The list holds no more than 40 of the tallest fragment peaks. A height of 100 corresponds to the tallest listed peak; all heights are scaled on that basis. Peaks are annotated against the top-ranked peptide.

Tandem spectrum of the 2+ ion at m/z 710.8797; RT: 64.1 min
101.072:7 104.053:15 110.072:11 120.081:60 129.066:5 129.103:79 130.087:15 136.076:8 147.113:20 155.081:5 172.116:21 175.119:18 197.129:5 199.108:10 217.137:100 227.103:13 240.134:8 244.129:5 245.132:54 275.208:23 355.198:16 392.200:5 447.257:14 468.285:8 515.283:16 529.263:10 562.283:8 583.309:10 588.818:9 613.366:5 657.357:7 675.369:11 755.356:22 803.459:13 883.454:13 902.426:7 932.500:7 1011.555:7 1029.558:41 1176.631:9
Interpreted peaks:
147.113 → y1 +K
275.208 → y2 +K
447.257 → y4 +GD
562.283 → y5 +D
675.369 → y6 +L
803.459 → y7 +K
932.500 → y8 +E
1029.558 → y9 +P
515.283 → y9++
1176.631 → y10 +F
588.818 → y10++
245.132 → b2 +ML
392.200 → b3 +F
129.103 → y1-H2O
130.087 → y1-NH3
657.357 → y6-H2O
1011.555 → y9-H2O
217.137 → a2
199.108 → PE-CO internal
227.103 → PE internal
244.129 → DK internal
355.198 → PEK internal
468.285 → PEKL internal
583.309 → PEKLD internal
104.053 → immonium M
120.081 → immonium F
Assignment: MLFPEKLDGDKK [high]
Modifications: none
Theoretical neutral mass: 1419.7432 Da
Mass error: +1.2 ppm
Matched intensity: 80%
Precursor neutral mass: 1419.745 Da

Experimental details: Organism: Homo sapiens. Protease for the digest: trypsin. Fragmentation method: HCD.